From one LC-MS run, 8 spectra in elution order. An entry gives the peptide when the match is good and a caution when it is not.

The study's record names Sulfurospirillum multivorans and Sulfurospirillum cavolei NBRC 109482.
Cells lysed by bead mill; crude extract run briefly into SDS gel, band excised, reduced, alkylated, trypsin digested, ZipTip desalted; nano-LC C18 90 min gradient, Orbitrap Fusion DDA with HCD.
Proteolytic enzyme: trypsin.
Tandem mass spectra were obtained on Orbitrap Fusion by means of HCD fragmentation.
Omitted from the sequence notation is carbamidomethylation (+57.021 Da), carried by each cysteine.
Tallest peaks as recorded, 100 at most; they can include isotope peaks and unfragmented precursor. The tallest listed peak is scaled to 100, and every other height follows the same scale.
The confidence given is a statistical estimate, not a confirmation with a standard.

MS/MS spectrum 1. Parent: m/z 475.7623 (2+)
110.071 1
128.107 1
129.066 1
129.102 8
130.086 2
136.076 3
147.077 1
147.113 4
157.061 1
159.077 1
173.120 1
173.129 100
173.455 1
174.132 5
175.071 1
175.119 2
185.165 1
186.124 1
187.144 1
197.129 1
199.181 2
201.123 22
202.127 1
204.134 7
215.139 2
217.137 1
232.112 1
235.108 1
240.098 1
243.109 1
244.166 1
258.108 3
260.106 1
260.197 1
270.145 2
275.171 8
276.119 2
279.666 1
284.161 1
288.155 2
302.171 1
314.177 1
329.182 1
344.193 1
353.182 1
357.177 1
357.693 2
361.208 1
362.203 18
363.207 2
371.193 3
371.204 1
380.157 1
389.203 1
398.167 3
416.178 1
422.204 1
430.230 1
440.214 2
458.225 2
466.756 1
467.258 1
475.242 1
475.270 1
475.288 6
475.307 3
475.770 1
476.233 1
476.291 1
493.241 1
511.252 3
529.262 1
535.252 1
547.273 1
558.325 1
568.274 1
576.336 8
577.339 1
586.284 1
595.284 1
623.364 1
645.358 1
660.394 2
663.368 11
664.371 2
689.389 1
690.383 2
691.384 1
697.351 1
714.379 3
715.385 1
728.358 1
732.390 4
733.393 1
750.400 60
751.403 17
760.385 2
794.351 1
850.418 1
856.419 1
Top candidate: SLSSTISAGK
Posterior probability: 99%
PTMs: none | Chemical formula: C39H71N11O16 | Calculated monoisotopic mass: 949.5080 Da | Cleavages seen: 7 of 9 | From protein: rRNA methyltransferase (SMUL_1385, A0AA86AL66) | Residues: 5-14 | Taxon: Sulfurospirillum multivorans | Measured neutral mass: 949.510 Da
Assigned peaks:
147.11  y1
204.13  y2
275.17  y3
362.20  y4
576.34  y6
663.37  y7
750.40  y8
201.12  b2
288.16  b3
129.10  y1-H2O
130.09  y1-NH3
186.12  y2-H2O
344.19  y4-H2O
558.33  y6-H2O
279.67  y6-H2O^2+
645.36  y7-H2O
732.39  y8-H2O
270.15  b3-H2O
357.18  b4-H2O
458.23  b5-H2O
173.13  a2
466.76  precursor-H2O^2+
129.07  int(AG)
147.08  int(SS-CO)
157.06  int(SS-H2O)
159.08  int(SA)
175.07  int(SS)
187.14  int(TI-CO)
197.13  int(TI-H2O)
215.14  int(TI)
258.11  int(SST-H2O)
276.12  int(SST)
284.16  int(STI-H2O)
302.17  int(STI)
329.18  int(ISAG)
389.20  int(LSST)
174.13  a2 M+1
202.13  b2 M+1
363.21  y4 M+1
467.26  precursor-H2O^2+ M+1
577.34  y6 M+1
664.37  y7 M+1
733.39  y8-H2O M+1
751.40  y8 M+1

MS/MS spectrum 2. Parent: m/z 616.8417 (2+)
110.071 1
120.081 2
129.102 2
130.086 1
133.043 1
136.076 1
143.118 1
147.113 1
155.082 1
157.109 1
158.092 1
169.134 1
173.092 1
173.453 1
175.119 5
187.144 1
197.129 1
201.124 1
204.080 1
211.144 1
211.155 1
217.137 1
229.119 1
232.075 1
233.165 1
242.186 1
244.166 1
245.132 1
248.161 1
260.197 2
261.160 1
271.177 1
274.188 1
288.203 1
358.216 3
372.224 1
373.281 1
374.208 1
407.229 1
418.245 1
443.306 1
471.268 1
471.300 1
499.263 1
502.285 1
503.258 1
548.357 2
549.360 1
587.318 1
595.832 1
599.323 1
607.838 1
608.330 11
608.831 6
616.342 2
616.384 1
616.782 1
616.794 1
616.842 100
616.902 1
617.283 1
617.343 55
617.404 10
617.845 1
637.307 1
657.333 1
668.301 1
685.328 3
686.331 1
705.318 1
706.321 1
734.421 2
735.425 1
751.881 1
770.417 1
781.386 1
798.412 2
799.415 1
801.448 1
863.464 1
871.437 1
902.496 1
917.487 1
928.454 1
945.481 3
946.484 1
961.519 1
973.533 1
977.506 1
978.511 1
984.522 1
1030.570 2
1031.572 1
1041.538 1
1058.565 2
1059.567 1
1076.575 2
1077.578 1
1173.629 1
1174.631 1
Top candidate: RVNEGELFIR
Posterior probability: 99%
PTMs: none | Chemical formula: C54H89N17O16 | Calculated monoisotopic mass: 1231.6673 Da | Cleavages seen: 8 of 9 | From protein: Carbonic anhydrase (cynT, A0AA86AN79) | Residues: 178-187 | Taxon: Sulfurospirillum multivorans | Measured neutral mass: 1231.669 Da
Assigned peaks:
175.12  y1
288.20  y2
548.36  y4
734.42  y6
863.46  y7
977.51  y8
1076.58  y9
499.26  b4
685.33  b6
798.41  b7
945.48  b8
1058.57  b9
157.11  y1-H2O
158.09  y1-NH3
271.18  y2-NH3
418.25  y3-NH3
668.30  b6-NH3
781.39  b7-NH3
928.45  b8-NH3
1041.54  b9-NH3
471.27  a4
657.33  a6
770.42  a7
917.49  a8
1030.57  a9
607.84  precursor-H2O^2+
608.33  precursor-NH3^2+
616.84  precursor^2+
233.17  int(LF-CO)
261.16  int(LF)
120.08  imm(F)
549.36  y4 M+1
608.83  precursor-NH3^2+ M+1
617.34  precursor^2+ M+1
617.85  precursor^2+ M+2
686.33  b6 M+1
735.43  y6 M+1
799.42  b7 M+1
946.48  b8 M+1
978.51  y8 M+1
1031.57  a9 M+1
1059.57  b9 M+1
1077.58  y9 M+1

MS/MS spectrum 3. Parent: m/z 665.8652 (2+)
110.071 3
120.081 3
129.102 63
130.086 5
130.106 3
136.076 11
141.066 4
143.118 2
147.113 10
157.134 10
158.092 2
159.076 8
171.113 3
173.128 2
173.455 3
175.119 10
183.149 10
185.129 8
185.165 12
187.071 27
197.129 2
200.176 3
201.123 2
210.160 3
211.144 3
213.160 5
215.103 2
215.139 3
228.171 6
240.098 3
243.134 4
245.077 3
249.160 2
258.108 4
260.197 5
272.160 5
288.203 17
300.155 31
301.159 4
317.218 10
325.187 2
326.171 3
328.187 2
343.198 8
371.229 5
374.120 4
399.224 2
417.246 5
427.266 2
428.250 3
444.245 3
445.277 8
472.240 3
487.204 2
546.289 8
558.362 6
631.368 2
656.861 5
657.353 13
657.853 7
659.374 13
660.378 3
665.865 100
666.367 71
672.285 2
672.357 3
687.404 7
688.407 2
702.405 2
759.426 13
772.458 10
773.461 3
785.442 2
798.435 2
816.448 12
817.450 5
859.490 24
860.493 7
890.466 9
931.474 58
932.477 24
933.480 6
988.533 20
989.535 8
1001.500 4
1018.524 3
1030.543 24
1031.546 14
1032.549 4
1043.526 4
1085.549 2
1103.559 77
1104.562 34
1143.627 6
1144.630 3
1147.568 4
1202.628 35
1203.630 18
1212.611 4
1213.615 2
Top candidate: KVDESLLEELR
Posterior probability: 99%
PTMs: none | Chemical formula: C57H99N15O21 | Calculated monoisotopic mass: 1329.7140 Da | Cleavages seen: 10 of 10 | From protein: Serine--tRNA ligase (serS, A0AA86DYW1) | Residues: 22-32 | Taxon: Sulfurospirillum multivorans | Measured neutral mass: 1329.716 Da
Assigned peaks:
175.12  y1
288.20  y2
417.25  y3
546.29  y4
659.37  y5
772.46  y6
859.49  y7
988.53  y8
1103.56  y9
1202.63  y10
228.17  b2
343.20  b3
472.24  b4
672.36  b6
785.44  b7
1043.53  b9
158.09  y1-NH3
1085.55  y9-H2O
210.16  b2-H2O
211.14  b2-NH3
325.19  b3-H2O
326.17  b3-NH3
200.18  a2
444.25  a4
656.86  precursor-H2O^2+
657.35  precursor-NH3^2+
665.87  precursor^2+
657.85  precursor-NH3^2+ M+1
660.38  y5 M+1
666.37  precursor^2+ M+1
773.46  y6 M+1
860.49  y7 M+1
989.54  y8 M+1
1104.56  y9 M+1
1203.63  y10 M+1
Apparently also in the isolation window: ALEQMGAEIEIK (2+), giving y1 147.11, b2 185.13, y2 260.20, y5 631.37, y6 702.41, y7 759.43, y8 890.47, y9 1018.52, y10 1147.57

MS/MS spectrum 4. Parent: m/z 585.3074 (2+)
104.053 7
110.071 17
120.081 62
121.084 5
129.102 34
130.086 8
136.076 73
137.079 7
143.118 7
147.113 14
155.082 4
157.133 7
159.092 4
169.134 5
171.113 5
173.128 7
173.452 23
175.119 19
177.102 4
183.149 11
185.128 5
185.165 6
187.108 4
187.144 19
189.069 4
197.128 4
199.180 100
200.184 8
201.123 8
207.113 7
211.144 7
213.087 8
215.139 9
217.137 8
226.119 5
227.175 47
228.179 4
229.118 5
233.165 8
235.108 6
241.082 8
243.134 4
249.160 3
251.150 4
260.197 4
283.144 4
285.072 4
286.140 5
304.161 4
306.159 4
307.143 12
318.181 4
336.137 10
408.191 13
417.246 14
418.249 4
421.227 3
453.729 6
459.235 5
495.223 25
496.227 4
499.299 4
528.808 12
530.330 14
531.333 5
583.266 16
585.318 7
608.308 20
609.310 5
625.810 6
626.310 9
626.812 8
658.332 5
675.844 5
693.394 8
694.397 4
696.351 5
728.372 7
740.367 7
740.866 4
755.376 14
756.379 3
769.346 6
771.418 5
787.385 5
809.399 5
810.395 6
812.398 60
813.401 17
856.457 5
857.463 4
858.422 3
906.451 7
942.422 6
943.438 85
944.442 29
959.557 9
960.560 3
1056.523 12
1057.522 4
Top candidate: LLMGFLSTCK
Posterior probability: 99%
PTMs: only the fixed ones | Chemical formula: C52H88N12O14S2 | Calculated monoisotopic mass: 1168.5984 Da | Cleavages seen: 9 of 9 | From protein: 3-phosphoshikimate 1-carboxyvinyltransferase (aroA, A0AA86AKS6) | Residues: 99-108 | Taxon: Sulfurospirillum multivorans | Measured neutral mass: 1168.600 Da
Assigned peaks:
147.11  y1
307.14  y2
408.19  y3
495.22  y4
608.31  y5
755.38  y6
812.40  y7
943.44  y8
1056.52  y9
227.18  b2
129.10  y1-H2O
130.09  y1-NH3
199.18  a2
173.13  int(LS-CO)
189.07  int(MG)
201.12  int(LS)
318.18  int(GFL)
336.14  int(MGF)
104.05  imm(M)
120.08  imm(F)
121.08  imm(F) M+1
200.18  a2 M+1
228.18  b2 M+1
496.23  y4 M+1
609.31  y5 M+1
756.38  y6 M+1
813.40  y7 M+1
944.44  y8 M+1
1057.52  y9 M+1

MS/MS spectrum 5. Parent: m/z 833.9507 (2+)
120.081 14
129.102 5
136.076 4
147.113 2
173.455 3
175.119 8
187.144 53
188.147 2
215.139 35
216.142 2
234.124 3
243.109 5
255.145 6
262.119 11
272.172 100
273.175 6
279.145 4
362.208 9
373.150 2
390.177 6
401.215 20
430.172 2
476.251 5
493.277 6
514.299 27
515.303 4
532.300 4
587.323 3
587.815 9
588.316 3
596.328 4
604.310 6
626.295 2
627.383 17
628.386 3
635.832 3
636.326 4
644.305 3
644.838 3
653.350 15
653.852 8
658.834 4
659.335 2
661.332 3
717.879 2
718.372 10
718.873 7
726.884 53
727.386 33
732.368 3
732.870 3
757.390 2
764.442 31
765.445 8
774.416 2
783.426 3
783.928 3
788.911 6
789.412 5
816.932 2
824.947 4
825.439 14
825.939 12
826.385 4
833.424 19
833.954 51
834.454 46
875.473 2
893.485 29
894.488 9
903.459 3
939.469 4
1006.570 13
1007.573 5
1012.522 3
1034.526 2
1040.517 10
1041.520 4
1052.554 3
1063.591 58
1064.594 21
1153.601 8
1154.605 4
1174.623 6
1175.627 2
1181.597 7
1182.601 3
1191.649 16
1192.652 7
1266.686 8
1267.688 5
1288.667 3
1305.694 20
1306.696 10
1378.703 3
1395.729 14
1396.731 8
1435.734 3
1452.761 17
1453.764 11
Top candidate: TIFNQGLEHILEPR
Posterior probability: 99%
PTMs: none | Chemical formula: C75H119N21O22 | Calculated monoisotopic mass: 1665.8839 Da | Cleavages seen: 13 of 13 | From protein: Heavy metal efflux system accessory protein (SMUL_1017, A0AA86AMQ6) | Residues: 105-118 | Taxon: Sulfurospirillum multivorans | Measured neutral mass: 1665.887 Da
Assigned peaks:
175.12  y1
272.17  y2
401.22  y3
514.30  y4
627.38  y5
764.44  y6
893.49  y7
1006.57  y8
1063.59  y9
532.30  y9^2+
1191.65  y10
596.33  y10^2+
1305.69  y11
653.35  y11^2+
1452.76  y12
726.88  y12^2+
783.43  y13^2+
215.14  b2
362.21  b3
476.25  b4
604.31  b5
661.33  b6
774.42  b7
903.46  b8
1040.52  b9
1153.60  b10
1266.69  b11
1395.73  b12
255.15  y2-NH3
875.47  y7-H2O
1174.62  y10-NH3
587.32  y10-H2O^2+
587.82  y10-NH3^2+
1288.67  y11-NH3
644.84  y11-NH3^2+
1435.73  y12-NH3
717.88  y12-H2O^2+
718.37  y12-NH3^2+
644.31  b6-NH3
757.39  b7-NH3
1378.70  b12-NH3
187.14  a2
1012.52  a9
824.95  precursor-H2O^2+
825.44  precursor-NH3^2+
833.95  precursor^2+
234.12  int(FN-CO)
243.11  int(NQ)
262.12  int(FN)
390.18  int(FNQ)
493.28  int(LEHI)
120.08  imm(F)
188.15  a2 M+1
216.14  b2 M+1
273.18  y2 M+1
515.30  y4 M+1
588.32  y10-NH3^2+ M+1
628.39  y5 M+1
653.85  y11^2+ M+1
718.87  y12-NH3^2+ M+1
727.39  y12^2+ M+1
765.45  y6 M+1
783.93  y13^2+ M+1
825.94  precursor-NH3^2+ M+1
834.45  precursor^2+ M+1
894.49  y7 M+1
1007.57  y8 M+1
1041.52  b9 M+1
1064.59  y9 M+1
1154.61  b10 M+1
1175.63  y10-NH3 M+1
1192.65  y10 M+1
1267.69  b11 M+1
1306.70  y11 M+1
1396.73  b12 M+1
1453.76  y12 M+1

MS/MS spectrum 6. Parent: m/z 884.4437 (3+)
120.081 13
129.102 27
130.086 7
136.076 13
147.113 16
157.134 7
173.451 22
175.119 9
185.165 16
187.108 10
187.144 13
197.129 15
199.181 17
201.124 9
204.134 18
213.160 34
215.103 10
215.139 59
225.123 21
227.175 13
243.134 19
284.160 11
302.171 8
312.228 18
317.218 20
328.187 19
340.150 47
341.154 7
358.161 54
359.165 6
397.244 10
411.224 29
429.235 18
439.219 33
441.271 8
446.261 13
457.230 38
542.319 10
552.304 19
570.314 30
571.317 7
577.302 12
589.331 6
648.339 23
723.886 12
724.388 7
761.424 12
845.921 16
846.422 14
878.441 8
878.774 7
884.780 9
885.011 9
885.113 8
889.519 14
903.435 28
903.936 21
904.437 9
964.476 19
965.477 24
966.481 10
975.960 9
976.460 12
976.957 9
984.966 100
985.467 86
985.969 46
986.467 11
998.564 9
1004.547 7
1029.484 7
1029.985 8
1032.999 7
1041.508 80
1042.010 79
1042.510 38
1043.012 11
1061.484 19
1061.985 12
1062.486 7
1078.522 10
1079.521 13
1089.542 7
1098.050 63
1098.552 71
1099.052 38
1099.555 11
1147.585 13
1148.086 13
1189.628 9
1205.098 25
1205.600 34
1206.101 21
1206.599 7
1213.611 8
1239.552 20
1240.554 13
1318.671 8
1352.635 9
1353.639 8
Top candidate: ELDVLIYDEDKENADKIAMELGK
Posterior probability: 99%
PTMs: none | Chemical formula: C115H187N27O42S | Calculated monoisotopic mass: 2650.3048 Da | Cleavages seen: 19 of 22 | From protein: Chemotaxis phosphatase CheX-like domain-containing protein (SMUL_0672, A0AA86AK00) | Residues: 90-112 | Taxon: Sulfurospirillum multivorans | Measured neutral mass: 2650.309 Da
Assigned peaks:
147.11  y1
204.13  y2
317.22  y3
446.26  y4
577.30  y5
648.34  y6
761.42  y7
889.52  y8
1004.55  y9
1189.63  y11
1318.67  y12
723.89  y13^2+
845.92  y15^2+
903.44  y16^2+
984.97  y17^2+
1041.51  y18^2+
1098.05  y19^2+
1147.59  y20^2+
1205.10  y21^2+
243.13  b2
358.16  b3
457.23  b4
570.31  b5
129.10  y1-H2O
130.09  y1-NH3
187.11  y2-NH3
429.24  y4-NH3
975.96  y17-H2O^2+
976.46  y17-NH3^2+
1033.00  y18-NH3^2+
225.12  b2-H2O
340.15  b3-H2O
439.22  b4-H2O
552.30  b5-H2O
215.14  a2
542.32  a5
878.44  precursor-H2O^3+
185.17  int(VL-CO)
199.18  int(LI-CO)
213.16  int(VL)
215.10  int(DV)
227.18  int(LI)
328.19  int(LDV)
441.27  int(LDVL)
136.08  imm(Y)
341.15  b3-H2O M+1
359.17  b3 M+1
571.32  b5 M+1
724.39  y13^2+ M+1
846.42  y15^2+ M+1
878.77  precursor-H2O^3+ M+1
903.94  y16^2+ M+1
904.44  y16^2+ M+2
976.96  y17-NH3^2+ M+1
985.47  y17^2+ M+1
985.97  y17^2+ M+2
986.47  y17^2+ M+3
1042.01  y18^2+ M+1
1042.51  y18^2+ M+2
1043.01  y18^2+ M+3
1098.55  y19^2+ M+1
1099.05  y19^2+ M+2
1099.56  y19^2+ M+3
1148.09  y20^2+ M+1
1205.60  y21^2+ M+1
1206.10  y21^2+ M+2
1206.60  y21^2+ M+3

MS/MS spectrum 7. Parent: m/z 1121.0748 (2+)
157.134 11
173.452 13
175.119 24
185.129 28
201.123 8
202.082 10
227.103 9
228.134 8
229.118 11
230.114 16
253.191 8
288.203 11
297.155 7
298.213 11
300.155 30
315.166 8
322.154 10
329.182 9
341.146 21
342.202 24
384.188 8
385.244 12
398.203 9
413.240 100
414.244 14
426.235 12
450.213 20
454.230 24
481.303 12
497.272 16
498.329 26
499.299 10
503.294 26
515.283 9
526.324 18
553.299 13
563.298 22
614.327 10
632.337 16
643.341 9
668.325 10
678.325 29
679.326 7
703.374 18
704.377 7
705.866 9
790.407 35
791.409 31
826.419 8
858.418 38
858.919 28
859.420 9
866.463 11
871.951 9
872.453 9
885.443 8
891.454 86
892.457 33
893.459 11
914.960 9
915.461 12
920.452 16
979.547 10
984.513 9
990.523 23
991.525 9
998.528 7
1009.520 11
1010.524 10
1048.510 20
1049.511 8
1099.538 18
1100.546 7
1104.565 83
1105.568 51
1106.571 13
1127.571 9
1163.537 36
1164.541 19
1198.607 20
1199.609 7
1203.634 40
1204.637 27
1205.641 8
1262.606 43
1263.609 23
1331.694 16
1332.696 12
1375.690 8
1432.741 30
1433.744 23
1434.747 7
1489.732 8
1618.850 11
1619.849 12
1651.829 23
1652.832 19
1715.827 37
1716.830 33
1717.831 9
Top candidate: LALDLPENIVDQEIDLQM(+15.99)R
Posterior probability: 70%
Competing matches: IALDLPENIVDQEIDLQM(+15.99)R (30%)
Measured neutral mass: 2240.135 Da
Assigned peaks (first sequence):
175.12  y1
322.15  y2
450.21  y3
563.30  y4
678.33  y5
920.45  y7
1048.51  y8
1163.54  y9
1262.61  y10
1375.69  y11
1489.73  y12
1715.83  y14
858.42  y14^2+
914.96  y15^2+
185.13  b2
298.21  b3
413.24  b4
526.32  b5
866.46  b8
979.55  b9
499.30  y4-CH4SO
614.33  y5-CH4SO
984.51  y8-CH4SO
1099.54  y9-CH4SO
1198.61  y10-CH4SO
1651.83  y14-CH4SO
826.42  y14-CH4SO^2+
1432.74  b13-H2O
157.13  a2
385.24  a4
498.33  a5
300.16  int(ALD)
341.15  int(PEN)
342.20  int(LDL)
454.23  int(LPEN)
553.30  int(PENIV)
668.33  int(PENIVD)
414.24  b4 M+1
679.33  y5 M+1
858.92  y14^2+ M+1
859.42  y14^2+ M+2
915.46  y15^2+ M+1
1049.51  y8 M+1
1100.55  y9-CH4SO M+1
1164.54  y9 M+1
1199.61  y10-CH4SO M+1
1263.61  y10 M+1
1433.74  b13-H2O M+1
1434.75  b13-H2O M+2
1652.83  y14-CH4SO M+1
1716.83  y14 M+1
1717.83  y14 M+2

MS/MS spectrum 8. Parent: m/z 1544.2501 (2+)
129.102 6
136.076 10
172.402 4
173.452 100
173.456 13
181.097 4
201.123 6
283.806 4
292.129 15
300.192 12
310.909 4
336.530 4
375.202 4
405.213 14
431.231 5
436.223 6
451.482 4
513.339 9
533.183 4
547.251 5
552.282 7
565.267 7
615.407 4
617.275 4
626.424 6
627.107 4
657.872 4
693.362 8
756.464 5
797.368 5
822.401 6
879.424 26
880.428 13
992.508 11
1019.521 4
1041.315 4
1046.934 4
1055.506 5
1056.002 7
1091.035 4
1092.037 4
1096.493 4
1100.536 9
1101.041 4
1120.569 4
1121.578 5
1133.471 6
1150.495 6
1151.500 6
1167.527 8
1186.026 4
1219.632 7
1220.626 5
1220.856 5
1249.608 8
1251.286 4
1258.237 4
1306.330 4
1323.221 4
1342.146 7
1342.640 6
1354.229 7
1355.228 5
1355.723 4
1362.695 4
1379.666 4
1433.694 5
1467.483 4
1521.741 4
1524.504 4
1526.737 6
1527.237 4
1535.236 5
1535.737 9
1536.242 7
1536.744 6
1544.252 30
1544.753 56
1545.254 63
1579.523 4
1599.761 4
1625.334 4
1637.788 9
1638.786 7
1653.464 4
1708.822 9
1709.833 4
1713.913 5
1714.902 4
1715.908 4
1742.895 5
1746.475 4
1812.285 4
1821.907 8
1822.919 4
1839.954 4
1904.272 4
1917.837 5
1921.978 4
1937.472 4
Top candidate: YQLFNMANNAVLASGMIEQIGEKESMAK
Posterior probability: 99%
PTMs: none | Chemical formula: C133H215N35O43S3 | Calculated monoisotopic mass: 3086.4875 Da | Cleavages seen: 18 of 27 | From protein: Acetate kinase (ackA, A0AA86ALM5) | Residues: 15-42 | Taxon: Sulfurospirillum multivorans | Measured neutral mass: 3086.486 Da
Assigned peaks:
436.22  y4
565.27  y5
693.36  y6
822.40  y7
879.42  y8
992.51  y9
1120.57  y10
1249.61  y11
1362.70  y12
1637.79  y15
1708.82  y16
1821.91  y17
1342.15  y25^2+
292.13  b2
405.21  b3
552.28  b4
797.37  b6
1096.49  b9
1167.53  b10
1379.67  b12
129.10  y1-H2O
201.12  y2-NH3
547.25  y5-H2O
1150.50  b10-NH3
1433.69  b13-NH3
1535.24  precursor-H2O^2+
1544.25  precursor^2+
375.20  int(LFN)
136.08  imm(Y)
880.43  y8 M+1
1121.58  y10 M+1
1151.50  b10-NH3 M+1
1342.64  y25^2+ M+1
1535.74  precursor-H2O^2+ M+1
1536.24  precursor-H2O^2+ M+2
1536.74  precursor-H2O^2+ M+3
1544.75  precursor^2+ M+1
1545.25  precursor^2+ M+2
1638.79  y15 M+1
1709.83  y16 M+1
1822.92  y17 M+1